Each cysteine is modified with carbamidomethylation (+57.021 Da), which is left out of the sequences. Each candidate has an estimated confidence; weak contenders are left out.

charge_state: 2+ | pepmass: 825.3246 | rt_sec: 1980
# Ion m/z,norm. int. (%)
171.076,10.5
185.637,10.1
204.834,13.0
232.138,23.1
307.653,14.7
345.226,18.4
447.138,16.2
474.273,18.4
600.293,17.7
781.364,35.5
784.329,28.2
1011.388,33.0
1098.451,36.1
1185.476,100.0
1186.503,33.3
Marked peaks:
232.138  y2 +GR
345.226  y3 +L
474.273  y4 +E
781.364  y6 +CF
1098.451  y9 +SDD
1185.476  y10 +S
171.076  b2-H2O
Possible identities:
1. STEM(+15.99)SSDDCFELGR | fairly confident
Modified residues: oxidation on M4; Molecular formula: C64H100N18O29S2; Theoretical neutral mass: 1648.6345 Da; Error: +0.1 ppm; Bond coverage: 6 of 13; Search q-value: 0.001; Protein match: procollagen-proline 4-dioxygenase (PH4alphaEFB, Q9VA69); Position in protein: 165-178; Measured neutral mass: 1648.635 Da; Peptide ends: one end was not made by the enzyme; Order not shown by the fragments: S1-M4, S6-D8, C9-F10, G13-R14

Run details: The sample was obtained from Drosophila melanogaster. Experimental condition: strain: S2 cells; material: nuclear extract; extract: immunoprecipitation eluate. Digested with trypsin. Mass spectrometer used: Orbitrap Fusion Lumos.